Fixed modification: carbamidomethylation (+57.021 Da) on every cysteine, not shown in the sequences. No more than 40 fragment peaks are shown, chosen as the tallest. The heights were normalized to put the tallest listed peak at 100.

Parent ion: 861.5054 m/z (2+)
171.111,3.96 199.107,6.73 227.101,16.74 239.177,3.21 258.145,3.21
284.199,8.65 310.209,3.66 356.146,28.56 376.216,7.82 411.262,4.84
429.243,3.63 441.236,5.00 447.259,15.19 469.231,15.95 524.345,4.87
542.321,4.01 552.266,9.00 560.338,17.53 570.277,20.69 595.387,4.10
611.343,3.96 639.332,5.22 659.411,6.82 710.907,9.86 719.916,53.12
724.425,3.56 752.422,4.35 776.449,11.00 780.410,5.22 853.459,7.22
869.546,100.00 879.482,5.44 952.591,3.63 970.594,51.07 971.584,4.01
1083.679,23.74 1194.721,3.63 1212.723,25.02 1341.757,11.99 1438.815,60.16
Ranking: {"GLLPEELTPLVLATQK": "very high, 99%"}
Explained intensity: 93% | Backbone bonds with an ion: 11 of 15 | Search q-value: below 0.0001 | Residues whose order the peaks leave open: G1-L2, P9-L10, T14-K16
Peak labels: 376.22: y3; 447.26: y4; 560.34: y5; 659.41: y6; 869.55: y8; 970.59: y9; 1083.68: y10; 1212.72: y11; 1341.76: y12; 1438.82: y13; 719.92: y13²⁺; 776.45: y14²⁺; 171.11: b2; 284.20: b3; 639.33: b6; 752.42: b7; 853.46: b8; 258.15: y2-NH3; 429.24: y4-H2O; 542.32: y5-H2O; 952.59: y9-H2O; 1194.72: y11-H2O; 710.91: y13-H2O²⁺; 611.34: a6; 724.43: a7; 199.11: internal-TP; 227.10: internal-PE; 356.15: internal-PEE; 411.26: internal-TPLV; 441.24: internal-ELTP; 469.23: internal-LPEE; 570.28: internal-PEELT

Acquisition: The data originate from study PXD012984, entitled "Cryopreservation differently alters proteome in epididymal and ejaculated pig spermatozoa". Source organism: Sus scrofa domesticus. Conditions of this sample: material: spermatozoa. The protease here was trypsin. Analysis was carried out on TripleTOF 5600.